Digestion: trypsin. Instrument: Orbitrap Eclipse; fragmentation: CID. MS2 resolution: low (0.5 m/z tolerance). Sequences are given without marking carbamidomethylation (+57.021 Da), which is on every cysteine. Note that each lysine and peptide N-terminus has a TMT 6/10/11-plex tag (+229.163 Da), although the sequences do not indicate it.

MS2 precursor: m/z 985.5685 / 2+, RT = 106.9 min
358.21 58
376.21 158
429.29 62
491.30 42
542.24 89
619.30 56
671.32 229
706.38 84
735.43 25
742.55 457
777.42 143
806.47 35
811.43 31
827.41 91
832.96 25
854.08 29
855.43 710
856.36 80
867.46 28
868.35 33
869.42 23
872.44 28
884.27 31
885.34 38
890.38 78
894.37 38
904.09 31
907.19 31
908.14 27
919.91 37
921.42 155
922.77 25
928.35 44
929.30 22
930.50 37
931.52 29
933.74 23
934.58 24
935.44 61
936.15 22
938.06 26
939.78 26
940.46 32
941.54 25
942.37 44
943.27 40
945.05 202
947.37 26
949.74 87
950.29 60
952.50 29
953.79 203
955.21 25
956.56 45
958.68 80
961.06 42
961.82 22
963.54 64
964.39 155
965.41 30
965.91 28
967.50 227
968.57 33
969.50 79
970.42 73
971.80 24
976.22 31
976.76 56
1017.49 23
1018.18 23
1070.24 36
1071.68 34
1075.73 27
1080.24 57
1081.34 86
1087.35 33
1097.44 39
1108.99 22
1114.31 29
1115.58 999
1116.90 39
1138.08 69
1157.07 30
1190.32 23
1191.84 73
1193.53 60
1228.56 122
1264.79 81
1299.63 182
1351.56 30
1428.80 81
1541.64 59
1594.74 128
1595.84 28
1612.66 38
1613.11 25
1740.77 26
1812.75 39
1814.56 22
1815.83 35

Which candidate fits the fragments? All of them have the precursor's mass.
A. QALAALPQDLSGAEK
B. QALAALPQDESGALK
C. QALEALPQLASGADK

QALEALPQLASGADK, choice C. For the b and y ions, the match counts are 11 for A, 11 for B and 26 for C.

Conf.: 0.99
What each peak is: 376.21 is y1, 429.29 is b2, 491.30 is y2, 542.24 is b3, 619.30 is y4, 671.32 is b4, 706.38 is y5, 742.55 is b5, 777.42 is y6, 827.41 is a6, 855.43 is b6, 856.36 is b6 M+1, 872.44 is y7-18, 890.38 is y7, 934.58 is b7-18, 935.44 is b7-17, 952.50 is b7, 1115.58 is y9, 1193.53 is b9, 1228.56 is y10, 1264.79 is b10, 1299.63 is y11, 1428.80 is y12, 1594.74 is b14